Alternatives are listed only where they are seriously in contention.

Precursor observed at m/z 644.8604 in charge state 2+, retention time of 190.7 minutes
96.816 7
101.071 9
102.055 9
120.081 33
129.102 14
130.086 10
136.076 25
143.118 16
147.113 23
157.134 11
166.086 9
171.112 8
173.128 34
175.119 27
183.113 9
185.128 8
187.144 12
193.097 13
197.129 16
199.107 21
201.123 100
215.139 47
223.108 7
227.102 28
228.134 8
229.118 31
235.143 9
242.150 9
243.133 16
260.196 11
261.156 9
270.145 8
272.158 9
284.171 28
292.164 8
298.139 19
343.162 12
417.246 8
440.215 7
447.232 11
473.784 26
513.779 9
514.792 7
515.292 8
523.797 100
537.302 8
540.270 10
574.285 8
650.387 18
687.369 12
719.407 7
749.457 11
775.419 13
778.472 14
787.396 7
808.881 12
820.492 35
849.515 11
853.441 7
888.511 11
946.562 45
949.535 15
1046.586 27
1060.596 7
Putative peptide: DLNPAYELLLK
Posterior probability: 99%
Elemental formula: C60H97N13O18
Mass error: -0.9 ppm
Precursor neutral mass: 1287.706 Da
Order not fixed by the main ion series: D1-L2, Y6-L9
Marked peaks: 201.123 a(2), 946.562 y(8), 229.118 b(2), 473.784 y(8)(2+), 136.076 immonium Y, 147.113 y(1), 778.472 y(6), 129.102 y(1)-H2O, 687.369 internal PAYELL, 343.162 b(3), 849.515 y(7), 260.196 y(2), 130.086 y(1)-NH3, 102.055 immonium E, 574.285 internal PAYEL, 440.215 b(4), 1060.596 y(9)

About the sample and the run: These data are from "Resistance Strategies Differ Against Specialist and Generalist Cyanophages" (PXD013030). Sample details: organism: Synechococcus; treatment: cyanophage infection. The proteins were cleaved with trypsin. MS/MS on Q Exactive, fragmentation by HCD.